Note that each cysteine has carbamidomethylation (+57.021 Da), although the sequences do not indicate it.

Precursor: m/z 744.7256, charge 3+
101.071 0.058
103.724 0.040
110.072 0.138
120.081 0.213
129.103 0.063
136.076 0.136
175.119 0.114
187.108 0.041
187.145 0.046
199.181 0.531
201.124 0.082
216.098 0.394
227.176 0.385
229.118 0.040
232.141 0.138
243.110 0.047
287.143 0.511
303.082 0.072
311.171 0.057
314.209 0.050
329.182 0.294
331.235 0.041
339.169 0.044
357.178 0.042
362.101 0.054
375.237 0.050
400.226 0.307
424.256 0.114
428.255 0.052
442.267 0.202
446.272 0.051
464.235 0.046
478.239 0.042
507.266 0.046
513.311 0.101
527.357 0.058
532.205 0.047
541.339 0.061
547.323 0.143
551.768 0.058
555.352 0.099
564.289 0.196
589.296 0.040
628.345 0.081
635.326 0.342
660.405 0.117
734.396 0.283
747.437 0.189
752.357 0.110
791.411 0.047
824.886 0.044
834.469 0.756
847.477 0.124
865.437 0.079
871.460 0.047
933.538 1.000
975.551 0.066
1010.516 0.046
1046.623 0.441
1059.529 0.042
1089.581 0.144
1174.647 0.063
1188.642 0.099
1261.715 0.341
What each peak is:
m/z 175.119: y1
m/z 507.266: y4
m/z 564.289: y5
m/z 635.326: y6
m/z 734.396: y7
m/z 847.477: y8
m/z 1089.581: y10
m/z 1188.642: y11
m/z 287.143: b2
m/z 400.226: b3
m/z 513.311: b4
m/z 243.110: internal GGQ
m/z 362.101: internal DMD
m/z 101.071: imm(Q)
m/z 120.081: imm(F)
Proposed peptide: (ac)-MLLLADMDVVNQLVAGGQFR
Certainty: 99%
Modified residues: acetylation on the N-terminus | Precursor error: +4.8 ppm | Bonds covered: 11 of 19 | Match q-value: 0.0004 | Protein match: Synaptophysin (SYP, P08247) | Position in protein: 1-20 | Neutral mass: 2231.155 Da | Order taken from the database: M1-L2, A5-V9, N11-Q12, G17-F19
Further peaks fit a co-eluting peptide: LISQIVSSITASLR/2 at m/z 744.45, with b2 227.176, b3 314.209, y3 375.237, b4 442.267, y4 446.272, y5 547.323, b5 555.352, y6 660.405, y7 747.437, y8 834.469, y9 933.538, y10 1046.623, y12 1261.715

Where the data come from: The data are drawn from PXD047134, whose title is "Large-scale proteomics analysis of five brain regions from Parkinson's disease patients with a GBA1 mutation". The sample material stems from Homo sapiens. Sample conditions: material: brain tissue; clinical group: idiopathic Parkinson's disease. Digestion enzyme: trypsin. Peptides were fragmented with HCD and the spectra were recorded on Q Exactive HF.